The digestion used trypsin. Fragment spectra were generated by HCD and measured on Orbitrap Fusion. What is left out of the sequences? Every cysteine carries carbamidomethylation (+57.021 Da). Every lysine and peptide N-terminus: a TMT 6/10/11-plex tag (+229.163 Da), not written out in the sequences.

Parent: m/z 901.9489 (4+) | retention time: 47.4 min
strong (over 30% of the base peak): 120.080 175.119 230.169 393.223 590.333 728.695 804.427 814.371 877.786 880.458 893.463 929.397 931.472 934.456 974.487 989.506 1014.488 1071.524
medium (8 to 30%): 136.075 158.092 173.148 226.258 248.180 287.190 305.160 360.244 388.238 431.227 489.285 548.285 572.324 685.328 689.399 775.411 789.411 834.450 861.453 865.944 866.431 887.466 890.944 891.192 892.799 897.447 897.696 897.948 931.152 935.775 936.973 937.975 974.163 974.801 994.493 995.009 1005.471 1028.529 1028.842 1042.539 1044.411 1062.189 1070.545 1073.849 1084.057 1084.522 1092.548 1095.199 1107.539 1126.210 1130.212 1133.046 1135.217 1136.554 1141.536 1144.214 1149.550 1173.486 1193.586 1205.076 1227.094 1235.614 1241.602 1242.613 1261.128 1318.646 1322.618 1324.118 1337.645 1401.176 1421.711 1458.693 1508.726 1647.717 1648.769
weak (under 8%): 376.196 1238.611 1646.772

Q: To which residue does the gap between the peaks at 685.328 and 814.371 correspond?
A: The match is glutamate (E): gap 129.043, residue mass 129.043.

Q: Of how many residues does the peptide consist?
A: Its length is 29 residues.

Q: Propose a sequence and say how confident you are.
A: {"GTTTVDGAGFGIDRPAELSKEDDEYEAFR": "near certain, 99%"}

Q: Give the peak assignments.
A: [(120.080, "immonium F"), (136.075, "immonium Y"), (158.092, "y(1)-17"), (175.119, "y(1)"), (230.169, "cleaved tag"), (287.190, "b(1)"), (305.160, "y(2)-17"), (360.244, "a(2)"), (376.196, "y(3)-17"), (388.238, "b(2)"), (393.223, "y(3)"), (489.285, "b(3)"), (572.324, "b(4)-18"), (590.333, "b(4)"), (685.328, "y(5)"), (689.399, "b(5)"), (728.695, "y(16)^3"), (789.411, "b(14)^2"), (804.427, "b(6)"), (814.371, "y(6)"), (861.453, "b(7)"), (892.799, "b(22)^3"), (897.447, "precursor-18^4"), (897.696, "precursor-17^4"), (897.948, "precursor-17^4 isotope"), (929.397, "y(7)"), (934.456, "y(23)^3"), (937.975, "b(17)^2"), (974.163, "b(24)^3"), (989.506, "b(9)"), (1014.488, "y(15)^2"), (1071.524, "b(26)^3"), (1092.548, "y(16)^2"), (1095.199, "b(27)^3"), (1141.536, "y(17)-17^2"), (1144.214, "b(28)^3"), (1193.586, "b(11)"), (1401.176, "y(23)^2"), (1421.711, "b(13)"), (1458.693, "y(24)^2")]